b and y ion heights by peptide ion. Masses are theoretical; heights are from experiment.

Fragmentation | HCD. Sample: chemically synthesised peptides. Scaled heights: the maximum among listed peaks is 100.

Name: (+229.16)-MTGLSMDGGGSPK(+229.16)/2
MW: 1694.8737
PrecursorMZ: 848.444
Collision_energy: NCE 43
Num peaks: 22
361.211 56 b1+
376.276 24 y1+
462.258 26 b2+
473.328 100 y2+
519.280 55 b3+
560.361 10 y3+
617.382 8 y4+
632.364 32 b4+
674.403 8 y5+
719.396 27 b5+
731.425 37 y6+
846.452 11 y7+
850.436 4 b6+
965.463 26 b7+
977.492 2 y8+
1022.485 3 b8+
1064.524 7 y9+
1079.506 5 b9+
1136.528 7 b10+
1223.560 4 b11+
1234.630 2 y11+
1335.678 3 y12+

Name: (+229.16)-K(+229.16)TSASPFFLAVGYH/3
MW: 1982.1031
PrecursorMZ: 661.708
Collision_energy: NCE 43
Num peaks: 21
156.077 100 y1+
294.218 1 b1++
319.140 8 y2+
344.742 2 b2++
376.162 8 y3+
388.258 9 b3++
423.776 12 b4++
467.292 52 b5++
475.230 3 y4+
515.818 8 b6++
546.267 1 y5+
587.428 5 b1+
589.353 68 b7++
662.887 26 b8++
688.476 2 b2+
719.429 4 b9++
775.508 2 b3+
846.545 6 b4+
933.577 10 b5+
1177.698 4 b7+
1324.767 1 b8+

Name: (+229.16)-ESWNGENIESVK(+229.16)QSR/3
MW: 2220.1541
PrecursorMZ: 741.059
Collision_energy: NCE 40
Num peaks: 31
175.119 63 y1+
262.151 17 y2+
359.213 100 b1+
374.237 4 y4++
390.210 20 y3+
423.772 6 y5++
446.245 99 b2+
467.288 30 y6++
531.809 7 y7++
588.351 12 y8++
632.324 50 b3+
645.372 12 y9++
709.894 4 y10++
738.404 10 y11++
746.367 54 b4+
747.467 12 y4+
795.426 8 y12++
803.389 53 b5+
846.536 9 y5+
888.466 11 y13++
931.982 8 y14++
932.431 61 b6+
933.568 29 y6+
1062.610 33 y7+
1159.558 3 b8+
1175.695 10 y8+
1288.601 6 b9+
1289.737 14 y9+
1375.633 4 b10+
1475.802 10 y11+
1589.844 5 y12+

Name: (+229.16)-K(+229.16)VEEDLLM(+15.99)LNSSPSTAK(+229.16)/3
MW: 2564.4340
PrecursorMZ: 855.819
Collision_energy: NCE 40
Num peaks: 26
294.218 2 b1++
343.752 2 b2++
366.726 2 y5++
376.276 18 y1+
408.273 5 b3++
447.313 14 y2+
472.794 4 b4++
530.308 100 b5++
548.361 11 y3+
586.850 42 b6++
587.428 4 b1+
635.393 12 y4+
643.392 32 b7++
686.497 2 b2+
716.910 11 b8++
732.445 39 y5+
815.539 3 b3+
819.477 9 y6+
830.473 1 b10++
906.509 8 y7+
944.582 3 b4+
1020.552 6 y8+
1059.609 22 b5+
1133.636 2 y9+
1172.693 9 b6+
1285.777 6 b7+

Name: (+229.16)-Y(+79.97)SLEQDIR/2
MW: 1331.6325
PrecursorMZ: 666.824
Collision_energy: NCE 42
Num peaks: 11
175.119 34 y1+
288.203 100 y2+
403.230 2 y3+
473.200 8 b1+
531.289 3 y4+
560.232 7 b2+
673.316 6 b3+
802.359 6 b4+
860.447 1 y7+
930.417 2 b5+
1045.444 6 b6+

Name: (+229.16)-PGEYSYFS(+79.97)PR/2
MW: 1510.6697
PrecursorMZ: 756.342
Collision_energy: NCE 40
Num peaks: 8
175.119 58 y1+
272.172 100 y2+
384.244 9 b2+
513.287 39 b3+
676.350 22 b4+
763.382 38 b5+
926.446 18 b6+
1073.514 3 b7+

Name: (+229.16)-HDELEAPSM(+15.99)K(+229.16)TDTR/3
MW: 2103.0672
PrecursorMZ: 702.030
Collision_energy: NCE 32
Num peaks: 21
175.119 6 y1+
276.167 100 y2+
306.153 1 b3++
362.695 3 b4++
367.229 6 b1+
427.216 5 b5++
462.735 4 b6++
482.256 9 b2+
590.813 4 y8++
611.299 6 b3+
626.332 11 y9++
724.383 4 b4+
747.395 5 y11++
806.924 2 b10++
811.917 9 y12++
853.425 15 b5+
869.430 6 y13++
914.961 85 b12++
924.462 10 b6+
965.485 3 b13++
1180.619 2 y8+

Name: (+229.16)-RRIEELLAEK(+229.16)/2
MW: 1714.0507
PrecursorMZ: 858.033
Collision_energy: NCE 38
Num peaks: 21
376.276 100 y1+
386.271 15 b1+
505.318 19 y2+
513.817 6 b6++
542.372 6 b2+
570.359 6 b7++
576.355 19 y3+
605.877 7 b8++
655.456 6 b3+
665.401 15 y9++
670.398 24 b9++
689.440 14 y4+
784.499 12 b4+
802.524 17 y5+
913.542 9 b5+
931.566 15 y6+
1060.609 6 y7+
1139.710 6 b7+
1173.693 9 y8+
1329.794 9 y9+
1339.790 21 b9+

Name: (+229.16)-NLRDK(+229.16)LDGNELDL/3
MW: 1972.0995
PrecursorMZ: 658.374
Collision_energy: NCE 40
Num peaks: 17
132.102 22 y1+
247.129 15 y2+
307.203 20 b3++
344.213 9 b1+
364.716 100 b4++
457.297 17 b2+
543.345 35 b5++
599.887 7 b6++
613.398 9 b3+
657.401 37 b7++
685.911 7 b8++
728.425 24 b4+
742.933 15 b9++
807.454 22 b10++
921.510 7 b12++
1085.683 7 b5+
1245.689 7 y9+

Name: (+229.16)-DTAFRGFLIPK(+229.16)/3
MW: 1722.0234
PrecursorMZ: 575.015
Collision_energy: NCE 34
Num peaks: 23
237.168 12 y2++
345.197 12 b1+
376.276 14 y1+
410.729 14 b5++
439.240 3 b6++
446.245 4 b2+
473.328 100 y2+
512.774 6 b7++
517.282 11 b3+
569.316 17 b8++
586.413 11 y3+
603.882 2 y8++
625.858 14 b9++
639.400 2 y9++
664.350 8 b4+
674.385 2 b10++
689.924 21 y10++
699.497 4 y4+
846.565 1 y5+
903.586 6 y6+
1024.541 1 b7+
1137.625 5 b8+
1250.709 10 b9+

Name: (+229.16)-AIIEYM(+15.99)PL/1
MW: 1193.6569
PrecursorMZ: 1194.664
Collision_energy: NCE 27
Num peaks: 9
229.155 4 y2+
301.207 8 b1+
376.190 3 y3+
414.291 26 b2+
527.375 31 b3+
656.418 54 b4+
819.481 73 b5+
966.517 100 b6+
1063.570 5 b7+